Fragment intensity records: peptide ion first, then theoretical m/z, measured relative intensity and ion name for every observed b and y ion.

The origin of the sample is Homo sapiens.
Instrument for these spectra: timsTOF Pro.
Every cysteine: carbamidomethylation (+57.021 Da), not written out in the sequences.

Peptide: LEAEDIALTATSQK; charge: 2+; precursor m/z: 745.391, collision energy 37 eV
314.171 <53%> = b3
443.214 <63%> = b4
534.288 <37%> = y5
558.241 <53%> = b5
635.336 <100%> = y6
671.325 <78%> = b6
742.362 <28%> = b7
748.420 <35%> = y7
819.457 <81%> = y8
855.446 <49%> = b8
932.541 <43%> = y9
1047.568 <54%> = y10
1176.611 <30%> = y11
1247.648 <20%> = y12
1376.690 <49%> = y13

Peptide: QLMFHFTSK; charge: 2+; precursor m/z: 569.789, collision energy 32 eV
242.150 <62%> = b2
335.193 <51%> = y3
373.190 <47%> = b3
482.261 <79%> = y4
619.320 <100%> = y5
657.318 <45%> = b5
766.388 <48%> = y6
804.386 <35%> = b6
897.429 <94%> = y7
905.434 <88%> = b7
992.466 <84%> = b8
1010.513 <45%> = y8

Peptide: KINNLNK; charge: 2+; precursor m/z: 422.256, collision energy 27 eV
356.229 <42%> = b3
470.272 <52%> = b4
488.283 <80%> = y4
602.326 <68%> = y5
697.399 <27%> = b6
715.410 <100%> = y6

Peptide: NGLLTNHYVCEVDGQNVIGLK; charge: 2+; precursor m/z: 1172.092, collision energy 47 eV
398.240 <85%> = b4
430.302 <91%> = y4
499.287 <75%> = b5
643.414 <67%> = y6
771.472 <46%> = y7
828.494 <48%> = y8
913.453 <43%> = b8
1012.521 <49%> = b9
1171.632 <63%> = y11
1172.552 <100%> = b10

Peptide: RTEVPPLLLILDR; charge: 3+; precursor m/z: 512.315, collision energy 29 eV
290.146 <49%> = y2
292.164 <37%> = b5 2+
387.199 <63%> = b3
403.230 <62%> = y3
453.774 <51%> = b8 2+
486.267 <74%> = b4
516.314 <100%> = y4
629.398 <55%> = y5
742.482 <69%> = y6
793.457 <56%> = b7
855.566 <6%> = y7
906.541 <30%> = b8
952.619 <31%> = y8
1019.625 <44%> = b9